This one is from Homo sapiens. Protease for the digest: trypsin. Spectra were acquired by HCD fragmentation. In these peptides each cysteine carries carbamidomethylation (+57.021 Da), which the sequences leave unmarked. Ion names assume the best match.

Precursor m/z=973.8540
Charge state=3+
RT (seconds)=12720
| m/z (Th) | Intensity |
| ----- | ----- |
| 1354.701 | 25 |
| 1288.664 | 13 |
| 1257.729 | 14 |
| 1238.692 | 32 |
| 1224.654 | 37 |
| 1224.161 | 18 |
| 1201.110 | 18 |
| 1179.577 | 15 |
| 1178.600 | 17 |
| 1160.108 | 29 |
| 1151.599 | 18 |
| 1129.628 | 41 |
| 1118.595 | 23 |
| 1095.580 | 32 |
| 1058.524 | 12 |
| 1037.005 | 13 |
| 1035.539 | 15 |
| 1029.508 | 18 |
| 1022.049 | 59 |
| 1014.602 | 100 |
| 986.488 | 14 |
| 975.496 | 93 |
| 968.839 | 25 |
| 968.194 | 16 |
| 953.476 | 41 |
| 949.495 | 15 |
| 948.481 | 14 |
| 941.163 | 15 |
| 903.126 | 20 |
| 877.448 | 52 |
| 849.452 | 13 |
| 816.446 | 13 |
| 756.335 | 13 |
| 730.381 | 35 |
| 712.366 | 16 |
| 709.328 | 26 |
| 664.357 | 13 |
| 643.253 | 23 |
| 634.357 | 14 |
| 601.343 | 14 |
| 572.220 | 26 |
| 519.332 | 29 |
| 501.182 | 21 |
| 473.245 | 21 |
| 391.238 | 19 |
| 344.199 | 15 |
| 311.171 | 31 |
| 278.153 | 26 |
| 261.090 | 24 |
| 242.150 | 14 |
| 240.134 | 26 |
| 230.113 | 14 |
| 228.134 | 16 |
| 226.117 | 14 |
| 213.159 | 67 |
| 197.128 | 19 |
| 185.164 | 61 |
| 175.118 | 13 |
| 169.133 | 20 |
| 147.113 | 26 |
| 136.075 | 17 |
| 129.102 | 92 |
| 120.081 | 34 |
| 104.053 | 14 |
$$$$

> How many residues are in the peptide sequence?
Its length is 25 residues.

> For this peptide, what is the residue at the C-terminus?
K, lysine.

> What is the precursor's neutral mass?
2918.540 Da, calculated as (m/z − 1.00728) × 3.

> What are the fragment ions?
y1 at 147.11, y2 at 278.15, y3 at 391.24, y4 at 519.33, y5 at 634.36, y9 at 1014.60, y10 at 1129.63, y11 at 1257.73, y18²⁺ at 1022.05, y19²⁺ at 1095.58, y20²⁺ at 1160.11, y21²⁺ at 1224.16, y22²⁺ at 1288.66, y23³⁺ at 903.13, b2 at 213.16, b3 at 344.20, b4 at 473.25, b5 at 601.34, b6 at 730.38, b7 at 877.45, b10 at 1178.60, b16²⁺ at 953.48, b21²⁺ at 1201.11, y1-H2O at 129.10, y20-NH3²⁺ at 1151.60, b6-H2O at 712.37, a2 at 185.16, a7 at 849.45, int. ME at 261.09, imm(M) at 104.05, imm(F) at 120.08, y21²⁺ 13C at 1224.65

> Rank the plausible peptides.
{"VLMEKEFPGFLENQKDPLAVDKIMK": "firm, 99%"}